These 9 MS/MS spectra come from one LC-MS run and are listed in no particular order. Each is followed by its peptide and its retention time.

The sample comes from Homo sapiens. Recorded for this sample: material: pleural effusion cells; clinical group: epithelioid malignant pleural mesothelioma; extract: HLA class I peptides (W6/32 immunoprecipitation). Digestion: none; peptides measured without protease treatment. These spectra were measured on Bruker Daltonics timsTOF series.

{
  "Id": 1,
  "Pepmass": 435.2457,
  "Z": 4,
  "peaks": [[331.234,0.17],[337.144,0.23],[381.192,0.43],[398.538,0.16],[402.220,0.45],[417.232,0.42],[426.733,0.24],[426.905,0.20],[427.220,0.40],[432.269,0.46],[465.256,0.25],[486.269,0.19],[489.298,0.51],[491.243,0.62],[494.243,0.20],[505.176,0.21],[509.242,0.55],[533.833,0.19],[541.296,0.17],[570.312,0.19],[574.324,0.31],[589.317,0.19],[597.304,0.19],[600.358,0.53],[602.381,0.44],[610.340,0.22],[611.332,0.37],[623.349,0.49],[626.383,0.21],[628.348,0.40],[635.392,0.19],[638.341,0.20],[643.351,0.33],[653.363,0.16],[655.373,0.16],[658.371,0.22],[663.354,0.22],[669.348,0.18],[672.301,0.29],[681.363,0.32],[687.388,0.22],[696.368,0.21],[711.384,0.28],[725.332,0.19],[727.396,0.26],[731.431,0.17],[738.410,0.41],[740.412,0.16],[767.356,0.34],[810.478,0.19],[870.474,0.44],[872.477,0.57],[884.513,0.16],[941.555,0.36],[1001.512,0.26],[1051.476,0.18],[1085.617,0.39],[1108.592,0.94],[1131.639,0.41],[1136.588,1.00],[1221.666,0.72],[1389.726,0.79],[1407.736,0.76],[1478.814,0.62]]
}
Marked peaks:
* 1136.588 = b9
* 1108.592 = a9
* 1389.726 = b12-H2O
* 1407.736 = b12
* 491.243 = b4-H2O
* 509.242 = b4
* 489.298 = y5
* 432.269 = y4
* 602.381 = y6
* 381.192 = b3
* 417.232 = b10+++
* 672.301 = b5
* 810.478 = y8
* 533.833 = y10++
* 331.234 = y3
What it could be:
  HDKQYKKAHLGTALK (high, 99%)
Retention time: 9.2 min

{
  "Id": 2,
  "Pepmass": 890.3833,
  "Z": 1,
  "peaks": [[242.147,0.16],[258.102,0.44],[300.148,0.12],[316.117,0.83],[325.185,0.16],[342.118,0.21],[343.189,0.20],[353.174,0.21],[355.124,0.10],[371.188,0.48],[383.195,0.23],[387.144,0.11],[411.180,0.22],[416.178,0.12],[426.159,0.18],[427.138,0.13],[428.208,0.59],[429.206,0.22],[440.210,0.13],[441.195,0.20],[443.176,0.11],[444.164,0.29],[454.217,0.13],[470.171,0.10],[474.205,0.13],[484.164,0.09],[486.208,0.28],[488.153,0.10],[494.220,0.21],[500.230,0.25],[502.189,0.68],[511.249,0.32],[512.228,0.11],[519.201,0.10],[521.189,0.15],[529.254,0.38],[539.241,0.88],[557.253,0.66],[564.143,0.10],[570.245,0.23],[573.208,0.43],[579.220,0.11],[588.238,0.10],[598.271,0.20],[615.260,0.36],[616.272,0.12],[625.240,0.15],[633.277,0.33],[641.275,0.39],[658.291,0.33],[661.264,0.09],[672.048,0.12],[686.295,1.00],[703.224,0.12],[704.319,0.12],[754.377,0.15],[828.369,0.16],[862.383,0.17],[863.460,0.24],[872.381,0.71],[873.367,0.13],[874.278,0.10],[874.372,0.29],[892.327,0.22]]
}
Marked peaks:
* 686.295 = b7
* 539.241 = b6-H2O
* 872.381 = p-H2O
* 502.189 = y4-H2O
* 557.253 = b6
* 428.208 = b5
* 371.188 = b4
* 258.102 = b3
* 529.254 = a6
* 615.260 = y5-H2O
* 658.291 = a7
* 633.277 = y5
* 429.206 = b5 iso1
* 353.174 = b4-H2O
* 343.189 = a4
* 242.147 = internal-ALG
* 873.367 = p-NH3
* 300.148 = internal-DAL
* 616.272 = y5-H2O iso1
* 704.319 = y6
What it could be:
  ADALGEEW (high, 99%)
Retention time: 30.9 min

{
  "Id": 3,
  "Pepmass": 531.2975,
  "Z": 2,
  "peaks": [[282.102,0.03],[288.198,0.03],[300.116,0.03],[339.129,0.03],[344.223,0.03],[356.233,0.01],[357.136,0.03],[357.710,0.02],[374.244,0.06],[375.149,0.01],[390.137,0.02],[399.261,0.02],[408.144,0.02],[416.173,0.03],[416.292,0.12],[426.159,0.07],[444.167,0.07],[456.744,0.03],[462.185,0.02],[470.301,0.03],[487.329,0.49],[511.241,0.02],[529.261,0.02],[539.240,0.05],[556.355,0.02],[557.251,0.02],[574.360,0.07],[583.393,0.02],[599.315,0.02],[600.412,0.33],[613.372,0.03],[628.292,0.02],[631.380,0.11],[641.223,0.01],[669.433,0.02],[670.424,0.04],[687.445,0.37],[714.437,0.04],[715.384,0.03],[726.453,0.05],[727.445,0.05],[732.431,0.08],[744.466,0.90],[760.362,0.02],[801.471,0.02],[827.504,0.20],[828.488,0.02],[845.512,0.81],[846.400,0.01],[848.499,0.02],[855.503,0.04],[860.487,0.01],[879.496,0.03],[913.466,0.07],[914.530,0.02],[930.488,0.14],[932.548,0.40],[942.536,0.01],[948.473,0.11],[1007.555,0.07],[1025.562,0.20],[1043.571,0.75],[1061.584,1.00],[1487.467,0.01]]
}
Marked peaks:
* 1061.584 = p
* 744.466 = y7
* 845.512 = y8
* 487.329 = y4
* 932.548 = y9
* 687.445 = y6
* 600.412 = y5
* 827.504 = y8-H2O
* 930.488 = b9
* 416.292 = y3
* 444.167 = b5-H2O
* 913.466 = b9-NH3
* 726.453 = y7-H2O
* 727.445 = y7-NH3
* 670.424 = y6-NH3
* 357.136 = b4-H2O
* 470.301 = y4-NH3
* 456.744 = b9-H2O++
* 288.198 = y2
* 344.223 = y6++
* 300.116 = b3-H2O
* 557.251 = b6-H2O
* 462.185 = b5
* 628.292 = b7-H2O
* 399.261 = y3-NH3
* 914.530 = y9-H2O
* 669.433 = y6-H2O
* 828.488 = y8-NH3
* 583.393 = y5-NH3
* 375.149 = b4
* 356.233 = internal-AKR
What it could be:
  ESTGSIAKRL (high, 99%)
Retention time: 12.7 min

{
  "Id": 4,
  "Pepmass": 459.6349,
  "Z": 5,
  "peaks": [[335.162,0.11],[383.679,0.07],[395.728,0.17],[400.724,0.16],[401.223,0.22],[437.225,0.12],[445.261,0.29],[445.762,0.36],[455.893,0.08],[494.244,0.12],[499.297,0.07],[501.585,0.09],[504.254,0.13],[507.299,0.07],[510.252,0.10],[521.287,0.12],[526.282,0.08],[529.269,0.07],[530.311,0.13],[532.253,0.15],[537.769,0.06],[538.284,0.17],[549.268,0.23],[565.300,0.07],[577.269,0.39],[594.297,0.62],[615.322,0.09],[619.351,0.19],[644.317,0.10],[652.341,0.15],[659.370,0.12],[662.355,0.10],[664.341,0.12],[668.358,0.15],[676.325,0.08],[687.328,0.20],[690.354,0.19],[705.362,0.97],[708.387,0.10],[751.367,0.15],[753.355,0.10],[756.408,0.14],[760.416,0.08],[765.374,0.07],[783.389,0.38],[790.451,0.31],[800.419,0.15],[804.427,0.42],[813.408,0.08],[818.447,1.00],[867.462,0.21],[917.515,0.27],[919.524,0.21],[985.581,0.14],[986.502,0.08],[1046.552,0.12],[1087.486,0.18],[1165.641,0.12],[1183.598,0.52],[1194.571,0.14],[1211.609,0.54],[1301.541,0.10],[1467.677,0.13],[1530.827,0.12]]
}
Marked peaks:
* 1211.609 = b9
* 1183.598 = a9
* 783.389 = b6
* 619.351 = y6
* 668.358 = b5
* 1194.571 = b9-NH3
* 756.408 = y13++
* 504.254 = b4-NH3
* 521.287 = b4
* 335.162 = y3
* 510.252 = b12+++
* 455.893 = b11+++
* 986.502 = y9
* 765.374 = b6-H2O
* 529.269 = b8-NH3++
* 383.679 = b6-NH3++
* 537.769 = b8++
What it could be:
  HRINFDKYHPGYFGKVGMK (high, 99%)
Retention time: 28.6 min

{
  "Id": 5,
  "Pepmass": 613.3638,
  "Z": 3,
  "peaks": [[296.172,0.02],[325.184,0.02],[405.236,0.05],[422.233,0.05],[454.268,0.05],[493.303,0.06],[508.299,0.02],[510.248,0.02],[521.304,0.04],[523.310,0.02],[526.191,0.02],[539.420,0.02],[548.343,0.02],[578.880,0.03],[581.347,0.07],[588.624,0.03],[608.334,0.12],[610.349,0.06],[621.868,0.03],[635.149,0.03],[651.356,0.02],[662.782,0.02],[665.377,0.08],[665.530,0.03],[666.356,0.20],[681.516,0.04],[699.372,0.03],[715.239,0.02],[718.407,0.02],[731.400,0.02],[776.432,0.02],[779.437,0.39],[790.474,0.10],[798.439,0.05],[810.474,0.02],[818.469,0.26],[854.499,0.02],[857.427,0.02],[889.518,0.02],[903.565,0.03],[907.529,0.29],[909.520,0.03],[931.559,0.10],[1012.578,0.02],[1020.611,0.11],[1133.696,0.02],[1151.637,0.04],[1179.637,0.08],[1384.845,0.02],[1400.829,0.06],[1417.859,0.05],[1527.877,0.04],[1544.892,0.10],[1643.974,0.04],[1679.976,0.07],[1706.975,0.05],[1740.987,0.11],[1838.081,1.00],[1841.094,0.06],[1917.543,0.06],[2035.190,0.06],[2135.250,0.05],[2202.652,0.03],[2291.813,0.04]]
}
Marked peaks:
* 1838.081 = p
* 779.437 = y7
* 907.529 = y8
* 818.469 = b8
* 666.356 = y6
* 608.334 = b6
* 1020.611 = y9
* 790.474 = a8
* 931.559 = b9
* 1544.892 = y14
* 493.303 = a5
* 422.233 = b4
* 1706.975 = b16
* 454.268 = y8++
* 1527.877 = y14-NH3
* 521.304 = b5
* 1643.974 = y15
* 903.565 = a9
* 325.184 = internal-PVQ
* 889.518 = y8-H2O
* 1133.696 = y10
What it could be:
  PPVQVSPLIKLGRYSAL (high, 99%)
Retention time: 49.9 min

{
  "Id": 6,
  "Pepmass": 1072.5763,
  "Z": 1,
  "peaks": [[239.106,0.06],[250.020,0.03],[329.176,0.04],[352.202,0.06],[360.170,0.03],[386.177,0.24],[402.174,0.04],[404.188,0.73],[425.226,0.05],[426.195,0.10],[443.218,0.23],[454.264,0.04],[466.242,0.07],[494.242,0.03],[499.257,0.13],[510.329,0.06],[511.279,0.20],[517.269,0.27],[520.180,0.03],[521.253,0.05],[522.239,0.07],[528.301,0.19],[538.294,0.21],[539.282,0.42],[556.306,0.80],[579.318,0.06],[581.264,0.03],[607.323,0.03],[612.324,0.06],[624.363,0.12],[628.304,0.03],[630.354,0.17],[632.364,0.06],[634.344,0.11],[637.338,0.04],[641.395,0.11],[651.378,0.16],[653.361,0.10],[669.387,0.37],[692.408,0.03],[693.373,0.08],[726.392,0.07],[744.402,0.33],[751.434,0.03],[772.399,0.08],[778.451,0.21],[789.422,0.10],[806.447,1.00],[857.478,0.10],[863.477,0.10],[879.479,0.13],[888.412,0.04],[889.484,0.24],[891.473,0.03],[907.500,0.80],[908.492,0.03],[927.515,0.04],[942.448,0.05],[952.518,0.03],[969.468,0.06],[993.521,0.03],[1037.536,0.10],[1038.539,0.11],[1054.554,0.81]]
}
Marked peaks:
* 806.447 = b7
* 1054.554 = p-H2O
* 556.306 = b5
* 907.500 = b8
* 404.188 = y3
* 539.282 = b5-NH3
* 669.387 = b6
* 744.402 = y6
* 517.269 = y4
* 889.484 = b8-H2O
* 386.177 = y3-H2O
* 443.218 = b4
* 778.451 = a7
* 538.294 = b5-H2O
* 528.301 = a5
* 630.354 = y5
* 651.378 = b6-H2O
* 499.257 = y4-H2O
* 641.395 = a6
* 857.478 = y7
* 426.195 = b4-NH3
* 789.422 = b7-NH3
* 726.392 = y6-H2O
* 329.176 = b3
* 908.492 = b8 iso1
What it could be:
  NTINLIHTF (high, 99%)
Retention time: 38.4 min

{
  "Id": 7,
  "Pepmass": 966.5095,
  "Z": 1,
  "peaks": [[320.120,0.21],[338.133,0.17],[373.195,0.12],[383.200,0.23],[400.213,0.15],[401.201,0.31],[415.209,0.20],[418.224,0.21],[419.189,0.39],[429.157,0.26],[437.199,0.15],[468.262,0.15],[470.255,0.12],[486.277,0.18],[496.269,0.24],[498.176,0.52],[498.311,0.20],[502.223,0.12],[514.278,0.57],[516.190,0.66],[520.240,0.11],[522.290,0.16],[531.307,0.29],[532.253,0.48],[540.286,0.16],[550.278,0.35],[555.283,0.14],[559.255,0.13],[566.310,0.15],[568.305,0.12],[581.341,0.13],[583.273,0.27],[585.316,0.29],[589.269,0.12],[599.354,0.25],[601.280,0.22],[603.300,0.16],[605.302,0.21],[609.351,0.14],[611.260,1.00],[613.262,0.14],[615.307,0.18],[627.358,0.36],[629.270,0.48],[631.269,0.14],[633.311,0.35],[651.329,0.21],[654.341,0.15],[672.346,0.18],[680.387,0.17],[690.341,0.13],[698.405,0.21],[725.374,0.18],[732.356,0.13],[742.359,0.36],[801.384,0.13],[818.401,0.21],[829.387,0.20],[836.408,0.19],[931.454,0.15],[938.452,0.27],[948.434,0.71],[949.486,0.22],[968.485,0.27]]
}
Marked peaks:
* 514.278 = b5
* 627.358 = b6
* 401.201 = b4
* 496.269 = b5-H2O
* 383.200 = b4-H2O
* 949.486 = p-NH3
* 698.405 = b7
* 680.387 = b7-H2O
* 566.310 = y5
* 609.351 = b6-H2O
What it could be:
  ETAVLLASY (high, 99%)
Retention time: 37.8 min

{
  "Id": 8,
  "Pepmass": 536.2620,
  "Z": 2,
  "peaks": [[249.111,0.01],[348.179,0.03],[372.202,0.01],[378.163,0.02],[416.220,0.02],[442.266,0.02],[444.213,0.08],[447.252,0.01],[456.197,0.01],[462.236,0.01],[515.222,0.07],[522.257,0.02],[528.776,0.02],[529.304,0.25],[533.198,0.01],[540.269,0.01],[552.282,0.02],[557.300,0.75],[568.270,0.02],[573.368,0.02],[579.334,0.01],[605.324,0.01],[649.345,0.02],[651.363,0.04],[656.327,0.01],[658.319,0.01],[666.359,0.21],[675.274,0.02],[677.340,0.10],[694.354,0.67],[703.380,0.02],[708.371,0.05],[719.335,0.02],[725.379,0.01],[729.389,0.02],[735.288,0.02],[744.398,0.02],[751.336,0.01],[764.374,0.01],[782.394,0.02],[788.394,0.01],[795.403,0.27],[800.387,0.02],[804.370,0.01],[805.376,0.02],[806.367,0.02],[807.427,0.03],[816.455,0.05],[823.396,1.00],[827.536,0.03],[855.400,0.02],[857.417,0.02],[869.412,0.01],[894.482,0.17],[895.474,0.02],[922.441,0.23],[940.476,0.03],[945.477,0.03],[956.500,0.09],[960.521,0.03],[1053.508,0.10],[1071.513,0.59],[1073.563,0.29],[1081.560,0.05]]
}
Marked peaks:
* 823.396 = b7
* 557.300 = b5
* 694.354 = b6
* 1071.513 = p
* 795.403 = a7
* 529.304 = a5
* 666.359 = a6
* 677.340 = b6-NH3
* 956.500 = y8
* 444.213 = b4
* 515.222 = y4
* 805.376 = b7-H2O
* 416.220 = a4
* 442.266 = internal-RTAI
* 800.387 = y7
* 806.367 = b7-NH3
* 378.163 = y3
* 782.394 = y7-H2O
* 249.111 = y4-H2O++
* 540.269 = b5-NH3
What it could be:
  DRTAIHEVM (high, 99%)
Retention time: 14.5 min

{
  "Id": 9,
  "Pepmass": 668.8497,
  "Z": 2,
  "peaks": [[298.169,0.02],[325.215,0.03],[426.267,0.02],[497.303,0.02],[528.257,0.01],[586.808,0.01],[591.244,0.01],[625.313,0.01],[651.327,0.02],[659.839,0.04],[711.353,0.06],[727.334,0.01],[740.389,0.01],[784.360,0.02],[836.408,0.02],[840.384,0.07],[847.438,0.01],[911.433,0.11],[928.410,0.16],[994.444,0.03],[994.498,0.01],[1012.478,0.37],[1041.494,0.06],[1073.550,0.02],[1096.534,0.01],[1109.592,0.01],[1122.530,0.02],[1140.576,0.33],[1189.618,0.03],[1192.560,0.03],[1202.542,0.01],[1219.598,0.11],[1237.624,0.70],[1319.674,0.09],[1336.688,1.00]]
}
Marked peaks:
* 1336.688 = p
* 1237.624 = y10
* 1012.478 = y8
* 1140.576 = y9
* 1219.598 = y10-H2O
* 911.433 = y7
* 840.384 = y6
* 711.353 = y5
* 659.839 = p-H2O++
* 325.215 = b3
* 497.303 = b5
* 426.267 = b4
* 740.389 = b7
What it could be:
  VPKTAENFRQF (high, 99%)
Retention time: 26.5 min